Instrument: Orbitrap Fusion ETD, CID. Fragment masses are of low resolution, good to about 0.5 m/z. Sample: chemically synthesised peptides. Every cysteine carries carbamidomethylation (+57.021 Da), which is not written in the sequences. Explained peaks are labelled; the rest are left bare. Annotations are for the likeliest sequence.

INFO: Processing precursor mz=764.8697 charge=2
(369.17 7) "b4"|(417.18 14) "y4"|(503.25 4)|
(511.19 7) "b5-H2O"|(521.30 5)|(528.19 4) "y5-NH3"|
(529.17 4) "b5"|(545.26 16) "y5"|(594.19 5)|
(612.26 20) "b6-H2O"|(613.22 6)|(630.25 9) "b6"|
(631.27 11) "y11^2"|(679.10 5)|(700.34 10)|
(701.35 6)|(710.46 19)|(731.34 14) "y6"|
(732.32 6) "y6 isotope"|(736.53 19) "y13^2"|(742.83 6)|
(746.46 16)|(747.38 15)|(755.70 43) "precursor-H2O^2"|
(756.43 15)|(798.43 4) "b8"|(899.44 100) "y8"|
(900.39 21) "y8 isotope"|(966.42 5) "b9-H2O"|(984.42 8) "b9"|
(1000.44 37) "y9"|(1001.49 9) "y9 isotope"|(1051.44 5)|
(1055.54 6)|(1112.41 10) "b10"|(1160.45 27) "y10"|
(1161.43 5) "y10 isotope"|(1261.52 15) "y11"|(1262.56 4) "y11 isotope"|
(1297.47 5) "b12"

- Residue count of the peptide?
  Number of residues: 14.

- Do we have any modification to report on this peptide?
  No, none.

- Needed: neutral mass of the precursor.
  1527.725 Da; that is (m/z − 1.00728) times 2.

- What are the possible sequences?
  GPLTCTPAWQGQGR (99%)

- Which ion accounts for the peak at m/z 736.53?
  The ion y13^2 gives the peak at m/z 736.53; it corresponds to the last 13 residues (PLTCTPAWQGQGR), charge 2+.

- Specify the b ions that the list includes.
  b4, b5, b6, b8, b9, b10 and b12.